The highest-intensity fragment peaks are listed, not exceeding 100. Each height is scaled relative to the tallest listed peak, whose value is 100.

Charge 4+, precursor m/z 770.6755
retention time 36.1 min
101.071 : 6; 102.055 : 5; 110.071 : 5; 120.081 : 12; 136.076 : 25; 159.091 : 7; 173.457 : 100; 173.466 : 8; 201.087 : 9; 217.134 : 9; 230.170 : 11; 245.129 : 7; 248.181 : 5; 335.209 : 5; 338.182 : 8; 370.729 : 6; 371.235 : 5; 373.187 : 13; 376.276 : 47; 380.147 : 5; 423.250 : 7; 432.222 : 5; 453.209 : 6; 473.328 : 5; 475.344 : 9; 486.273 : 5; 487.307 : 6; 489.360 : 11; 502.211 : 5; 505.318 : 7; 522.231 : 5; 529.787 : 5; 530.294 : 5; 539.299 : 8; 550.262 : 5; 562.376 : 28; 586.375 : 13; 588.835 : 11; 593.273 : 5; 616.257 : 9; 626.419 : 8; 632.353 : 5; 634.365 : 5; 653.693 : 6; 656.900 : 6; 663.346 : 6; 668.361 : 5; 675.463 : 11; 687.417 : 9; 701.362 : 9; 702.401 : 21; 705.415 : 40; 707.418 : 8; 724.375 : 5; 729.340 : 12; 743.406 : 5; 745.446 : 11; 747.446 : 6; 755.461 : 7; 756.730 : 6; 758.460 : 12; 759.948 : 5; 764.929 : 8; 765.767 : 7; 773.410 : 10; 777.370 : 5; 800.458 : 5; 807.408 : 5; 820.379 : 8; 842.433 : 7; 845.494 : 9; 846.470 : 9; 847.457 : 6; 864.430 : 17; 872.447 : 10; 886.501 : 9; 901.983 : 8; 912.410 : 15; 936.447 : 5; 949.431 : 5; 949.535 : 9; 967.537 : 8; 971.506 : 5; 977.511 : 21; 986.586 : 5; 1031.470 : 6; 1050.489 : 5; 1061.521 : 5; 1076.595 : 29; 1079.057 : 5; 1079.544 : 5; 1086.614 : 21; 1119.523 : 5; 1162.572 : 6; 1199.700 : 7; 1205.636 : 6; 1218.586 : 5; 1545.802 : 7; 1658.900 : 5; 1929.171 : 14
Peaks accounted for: [(376.276, "y1+"), (489.360, "y2+"), (626.419, "y3+"), (755.461, "y4+"), (886.501, "y5+"), (1086.614, "y7+"), (1199.700, "y8+"), (656.900, "y9++"), (707.418, "y10++"), (764.929, "y11++"), (846.470, "y12++"), (487.307, "b3+"), (586.375, "b4+"), (687.417, "b5+"), (758.460, "b6+"), (845.494, "b7+"), (901.983, "y13-NH3++"), (380.147, "int(YDT)"), (101.071, "imm Q"), (102.055, "imm E"), (110.071, "imm H"), (136.076, "imm Y"), (230.170, "whole tag")]
Hits:
1) [TMT6plex]-ASVVTASSGSALQYDTLISLMEHLK[TMT6plex] - 99%
Mods: a TMT 6/10/11-plex tag on the N-terminus and a TMT 6/10/11-plex tag on K25; Molecular formula: C130[13C]8H229N31[15N]2O43S; Monoisotopic mass: 3078.6677 Da; Error: +1.7 ppm; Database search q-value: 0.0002; Source protein: E3 ubiquitin-protein ligase UBR4 (UBR4, Q5T4S7); Protein's organism: Homo sapiens; Precursor neutral mass: 3078.673 Da; Stretches of unproven order: A1-V3, S8-Q13, S19-L20
Another precursor seems to contribute: [TMT6plex]-ASPFLLQYIQEEIPDYR/3 at m/z 771.08, with y2+ 338.182, y3+ 453.209, y4+ 550.262, y5+ 663.346, b5+ 745.446, b7+ 986.586, y9+ 1162.572

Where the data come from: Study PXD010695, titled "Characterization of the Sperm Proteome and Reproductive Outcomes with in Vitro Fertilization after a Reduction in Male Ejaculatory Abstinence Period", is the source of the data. This one is from Homo sapiens. Sample conditions: material: sperm from semen; clinical group: normal. Proteins were proteolysed with trypsin. These are HCD spectra acquired on Orbitrap Fusion.